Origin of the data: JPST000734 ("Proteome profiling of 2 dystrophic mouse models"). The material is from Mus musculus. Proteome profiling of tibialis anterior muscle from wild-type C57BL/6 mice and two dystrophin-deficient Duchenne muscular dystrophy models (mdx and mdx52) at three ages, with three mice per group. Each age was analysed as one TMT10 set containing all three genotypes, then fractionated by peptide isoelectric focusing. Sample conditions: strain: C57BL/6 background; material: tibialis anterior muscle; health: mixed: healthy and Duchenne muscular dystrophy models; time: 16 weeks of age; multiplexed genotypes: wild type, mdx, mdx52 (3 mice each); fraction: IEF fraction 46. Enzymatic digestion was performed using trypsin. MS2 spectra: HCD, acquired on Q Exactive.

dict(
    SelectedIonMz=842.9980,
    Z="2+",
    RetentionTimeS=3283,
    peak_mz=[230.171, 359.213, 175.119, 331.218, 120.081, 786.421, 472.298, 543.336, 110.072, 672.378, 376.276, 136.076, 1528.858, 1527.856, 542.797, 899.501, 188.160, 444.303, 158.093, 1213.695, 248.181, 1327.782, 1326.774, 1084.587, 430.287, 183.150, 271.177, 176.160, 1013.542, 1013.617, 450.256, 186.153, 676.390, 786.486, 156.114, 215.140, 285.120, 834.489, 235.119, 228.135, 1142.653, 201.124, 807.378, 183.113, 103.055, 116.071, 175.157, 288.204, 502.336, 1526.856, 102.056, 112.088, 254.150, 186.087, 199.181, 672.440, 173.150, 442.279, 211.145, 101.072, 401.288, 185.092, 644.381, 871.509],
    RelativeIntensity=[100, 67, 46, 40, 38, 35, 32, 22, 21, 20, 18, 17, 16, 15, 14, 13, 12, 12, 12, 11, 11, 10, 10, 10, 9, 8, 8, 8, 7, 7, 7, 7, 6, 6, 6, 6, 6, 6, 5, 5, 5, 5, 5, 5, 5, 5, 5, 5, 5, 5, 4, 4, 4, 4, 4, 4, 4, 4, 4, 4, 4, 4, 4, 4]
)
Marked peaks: 102.056 imm. E, 112.088 imm. R-NH3, 158.093 y1-NH3, 175.119 y1, 183.113 internal VT-H2O, 186.087 internal NA, 201.124 internal VT, 215.140 internal TL, 228.135 internal NI, 230.171 whole tag, 271.177 y2-NH3, 288.204 y2, 331.218 a1, 359.213 b1, 401.288 y3, 444.303 a2, 472.298 b2, 502.336 y4, 543.336 b3, 644.381 a4, 672.378 b4, 672.440 y6, 786.421 b5, 786.486 y7, 834.489 p-NH3²⁺, 871.509 a6, 899.501 b6, 1013.542 b7, 1013.617 y9, 1084.587 b8, 1142.653 y10, 1213.695 y11, 1326.774 y12, 1327.782 y12 13C
Ranking:
  (tmt)-ELAENINAVTLLR (confidence 99%)
PTMs: a TMT 6/10/11-plex tag on the N-terminus
Calculated monoisotopic mass: 1683.9722 Da
Source protein: Golgin subfamily A member 4 (Golga4, Q91VW5)
Taxon: Mus musculus
Order not shown by the fragments: none